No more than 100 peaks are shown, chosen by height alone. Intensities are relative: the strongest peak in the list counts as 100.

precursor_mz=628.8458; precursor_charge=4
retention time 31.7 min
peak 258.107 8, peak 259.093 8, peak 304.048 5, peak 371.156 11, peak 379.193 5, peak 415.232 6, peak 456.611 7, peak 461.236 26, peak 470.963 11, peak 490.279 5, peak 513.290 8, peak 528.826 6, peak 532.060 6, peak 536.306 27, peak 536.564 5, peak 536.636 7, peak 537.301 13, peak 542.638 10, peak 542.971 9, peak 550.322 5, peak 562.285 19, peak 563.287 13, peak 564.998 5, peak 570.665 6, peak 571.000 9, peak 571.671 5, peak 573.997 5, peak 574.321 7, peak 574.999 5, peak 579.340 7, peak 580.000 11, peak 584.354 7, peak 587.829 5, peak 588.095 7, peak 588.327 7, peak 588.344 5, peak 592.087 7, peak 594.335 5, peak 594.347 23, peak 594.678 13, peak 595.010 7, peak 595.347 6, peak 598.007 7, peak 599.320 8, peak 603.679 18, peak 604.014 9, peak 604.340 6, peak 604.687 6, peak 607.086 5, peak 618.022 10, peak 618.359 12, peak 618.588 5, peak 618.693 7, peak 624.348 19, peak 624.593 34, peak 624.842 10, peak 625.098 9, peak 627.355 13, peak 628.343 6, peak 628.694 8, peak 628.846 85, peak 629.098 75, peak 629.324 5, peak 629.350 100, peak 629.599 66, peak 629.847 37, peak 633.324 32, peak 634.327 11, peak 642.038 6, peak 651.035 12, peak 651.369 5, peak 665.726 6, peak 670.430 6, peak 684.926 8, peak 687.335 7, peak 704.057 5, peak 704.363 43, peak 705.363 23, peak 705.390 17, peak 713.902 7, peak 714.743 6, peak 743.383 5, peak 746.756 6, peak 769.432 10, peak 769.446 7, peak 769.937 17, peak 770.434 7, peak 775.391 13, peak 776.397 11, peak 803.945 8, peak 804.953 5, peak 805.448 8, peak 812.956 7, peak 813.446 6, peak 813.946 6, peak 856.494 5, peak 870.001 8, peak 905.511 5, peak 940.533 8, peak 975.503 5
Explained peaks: 461.236 [y4], 562.285 [y5 +T], 633.324 [y6 +A], 704.363 [y7 +A], 775.391 [y8 +A], 975.503 [y10 +SL], 714.743 [y19(3+)], 371.156 [b4], 705.390 [b12(2+)], 769.432 [b13(2+) +K], 513.290 [b13(3+)], 812.956 [b14(2+) +S], 580.000 [b15(3+) +L], 603.679 [b16(3+) +A], 940.533 [b17(2+) +A], 651.035 [b18(3+) +A], 258.107 [y2-18], 259.093 [y2-17], 687.335 [y7-17], 379.193 [y8-18(2+)], 803.945 [b14-18(2+)], 624.348 [precursor-18(4+)], 624.593 [precursor-17(4+)], 628.846 [precursor(4+)], 415.232 [int. TGKQ], 563.287 [y5 iso1], 604.014 [b16(3+) iso1], 624.842 [precursor-17(4+) iso1], 625.098 [precursor-17(4+) iso2], 629.098 [precursor(4+) iso1], 629.350 [precursor(4+) iso2], 629.599 [precursor(4+) iso3], 634.327 [y6 iso1], 651.369 [b18(3+) iso1], 705.363 [y7 iso1], 769.937 [b13(2+) iso1], 770.434 [b13(2+) iso2], 776.397 [y8 iso1]
Possible sequences:
1. APSDPRLRQFLQKSLAAATGKQE | 99%
Mods: none | Formula: C109H182N34O34 | Calculated monoisotopic mass: 2511.3558 Da | Mass error: -0.7 ppm | Share of listed intensity explained: 61% | Cleavages seen: 9 of 22 | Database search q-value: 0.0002 | Protein match: Somatostatin (Sst, P60041) | Protein's organism: Mus musculus | Order not shown by the fragments: A1-D4, P5-Q12, G20-E23

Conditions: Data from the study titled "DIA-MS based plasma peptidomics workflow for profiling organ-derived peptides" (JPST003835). Organism of origin: Mus musculus. Conditions of this sample: material: pancreas; extract: endogenous peptide extract. Undigested sample; no protease applied. The experiment used timsTOF HT as its mass spectrometer.